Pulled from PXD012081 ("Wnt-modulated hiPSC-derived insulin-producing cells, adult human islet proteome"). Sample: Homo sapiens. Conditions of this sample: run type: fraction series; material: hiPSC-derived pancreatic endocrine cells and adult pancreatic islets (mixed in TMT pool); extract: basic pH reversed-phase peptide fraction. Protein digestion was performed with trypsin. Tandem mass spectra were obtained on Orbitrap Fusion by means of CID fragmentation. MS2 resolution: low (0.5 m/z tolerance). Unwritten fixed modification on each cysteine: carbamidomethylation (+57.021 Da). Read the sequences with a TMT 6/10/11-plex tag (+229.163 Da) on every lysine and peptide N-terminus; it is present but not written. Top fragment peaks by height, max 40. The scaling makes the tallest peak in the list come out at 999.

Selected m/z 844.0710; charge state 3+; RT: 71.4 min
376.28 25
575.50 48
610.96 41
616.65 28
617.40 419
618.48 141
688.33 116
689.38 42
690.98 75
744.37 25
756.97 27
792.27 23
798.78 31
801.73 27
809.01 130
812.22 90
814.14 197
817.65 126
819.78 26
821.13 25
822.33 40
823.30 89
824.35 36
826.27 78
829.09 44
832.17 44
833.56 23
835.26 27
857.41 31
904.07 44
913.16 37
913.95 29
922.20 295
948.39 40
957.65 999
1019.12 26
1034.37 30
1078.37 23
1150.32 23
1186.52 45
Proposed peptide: YVHYEIDACMDSEAPGSK
Certainty: 99%
Modified residues: only the fixed ones
Chemical formula: C104[13C]8H170N24[15N]2O36S2
Mass error: -0.4 ppm
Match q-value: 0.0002
Taxon: Homo sapiens
Observed mass: 2529.191 Da
Residues whose order the peaks leave open: Y1-Y4, E5-A8, M10-D11, P15-S17
Fragment matches:
376.28 25 y1
575.50 48 unknown
610.96 41 b8++
616.65 28 unknown
617.40 419 y4
618.48 141 y4 isotope
688.33 116 y5
689.38 42 y5 isotope
690.98 75 b9++
744.37 25 unknown
756.97 27 unknown
792.27 23 b4
798.78 31 unknown
801.73 27 unknown
809.01 130 unknown
812.22 90 unknown
814.14 197 b11++
817.65 126 y6
819.78 26 unknown
821.13 25 unknown
822.33 40 unknown
823.30 89 unknown
824.35 36 unknown
826.27 78 unknown
829.09 44 unknown
832.17 44 unknown
833.56 23 unknown
835.26 27 unknown
857.41 31 b12++
904.07 44 unknown
913.16 37 unknown
913.95 29 unknown
922.20 295 b13++
948.39 40 unknown
957.65 999 b14++
1019.12 26 unknown
1034.37 30 unknown
1078.37 23 unknown
1150.32 23 unknown
1186.52 45 unknown